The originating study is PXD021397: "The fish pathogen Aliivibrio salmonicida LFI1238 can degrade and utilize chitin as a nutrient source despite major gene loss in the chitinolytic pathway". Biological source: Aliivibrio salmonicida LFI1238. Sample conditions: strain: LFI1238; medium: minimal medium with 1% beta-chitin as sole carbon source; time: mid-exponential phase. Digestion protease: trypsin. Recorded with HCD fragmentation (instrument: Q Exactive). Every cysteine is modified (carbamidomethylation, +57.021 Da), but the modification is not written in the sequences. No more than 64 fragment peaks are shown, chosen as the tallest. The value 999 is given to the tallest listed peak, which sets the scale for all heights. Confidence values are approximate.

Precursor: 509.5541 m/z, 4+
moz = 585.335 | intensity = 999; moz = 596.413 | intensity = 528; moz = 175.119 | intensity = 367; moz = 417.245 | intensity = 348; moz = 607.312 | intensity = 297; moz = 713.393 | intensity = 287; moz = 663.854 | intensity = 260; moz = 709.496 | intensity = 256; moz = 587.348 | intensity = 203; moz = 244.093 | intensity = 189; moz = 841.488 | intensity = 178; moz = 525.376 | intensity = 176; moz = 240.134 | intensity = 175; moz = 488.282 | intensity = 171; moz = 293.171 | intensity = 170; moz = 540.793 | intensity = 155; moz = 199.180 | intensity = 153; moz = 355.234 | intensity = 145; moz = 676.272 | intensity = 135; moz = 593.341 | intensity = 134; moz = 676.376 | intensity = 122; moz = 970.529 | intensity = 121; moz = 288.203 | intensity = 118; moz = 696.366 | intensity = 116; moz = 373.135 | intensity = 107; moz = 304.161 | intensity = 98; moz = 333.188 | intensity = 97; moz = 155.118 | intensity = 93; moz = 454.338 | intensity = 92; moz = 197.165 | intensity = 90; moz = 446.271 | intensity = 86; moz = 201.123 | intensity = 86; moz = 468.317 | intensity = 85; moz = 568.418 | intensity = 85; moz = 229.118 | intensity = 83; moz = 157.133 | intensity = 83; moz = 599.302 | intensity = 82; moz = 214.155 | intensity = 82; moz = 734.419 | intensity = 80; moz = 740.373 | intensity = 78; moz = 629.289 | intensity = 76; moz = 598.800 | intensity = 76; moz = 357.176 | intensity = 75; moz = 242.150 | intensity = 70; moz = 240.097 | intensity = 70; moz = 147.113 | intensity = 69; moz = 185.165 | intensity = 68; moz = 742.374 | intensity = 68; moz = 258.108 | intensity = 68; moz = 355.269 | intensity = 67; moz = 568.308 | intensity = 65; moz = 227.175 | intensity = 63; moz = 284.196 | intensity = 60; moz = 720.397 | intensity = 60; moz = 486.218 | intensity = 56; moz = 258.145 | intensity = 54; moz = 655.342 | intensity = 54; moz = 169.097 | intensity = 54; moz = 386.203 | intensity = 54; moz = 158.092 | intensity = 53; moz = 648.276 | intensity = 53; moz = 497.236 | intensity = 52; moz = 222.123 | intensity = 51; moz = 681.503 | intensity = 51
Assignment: KILVAAIIDQEKQPALER (confidence 0.99)
Modifications: none
Molecular formula: C91H159N25O27
Calculated mass: 2034.1837 Da
Matched intensity: 78%
Cleavages seen: 14 of 17
Neutral mass: 2034.187 Da
Fragment matches: 175.119 [y1]; 304.161 [y2]; 417.245 [y3]; 488.282 [y4]; 585.335 [y5]; 293.171 [y5 2+]; 713.393 [y6]; 841.488 [y7]; 970.529 [y8]; 607.312 [y10 2+]; 663.854 [y11 2+]; 720.397 [y12 2+]; 355.269 [b3]; 454.338 [b4]; 525.376 [b5]; 596.413 [b6]; 709.496 [b7]; 158.092 [y1-NH3]; 568.308 [y5-NH3]; 696.366 [y6-NH3]; 540.793 [y9-H2O 2+]; 598.800 [y10-NH3 2+]; 655.342 [y11-NH3 2+]; 568.418 [a6]; 681.503 [a7]; 169.097 [int(PA)]; 199.180 [int(IL-CO)]; 201.123 [int(ID-CO)]; 227.175 [int(IL)]; 229.118 [int(ID)]; 240.097 [int(QE-H2O)]; 240.134 [int(EK-H2O)]; 242.150 [int(VAA)]; 244.093 [int(DQ)]; 258.108 [int(QE)]; 258.145 [int(EK)]; 284.196 [int(LVA)]; 355.234 [int(LVAA)]; 357.176 [int(IDQ)]; 373.135 [int(DQE)]; 386.203 [int(QEK)]; 486.218 [int(IDQE)]; 599.302 [y10-NH3 2+ 13C]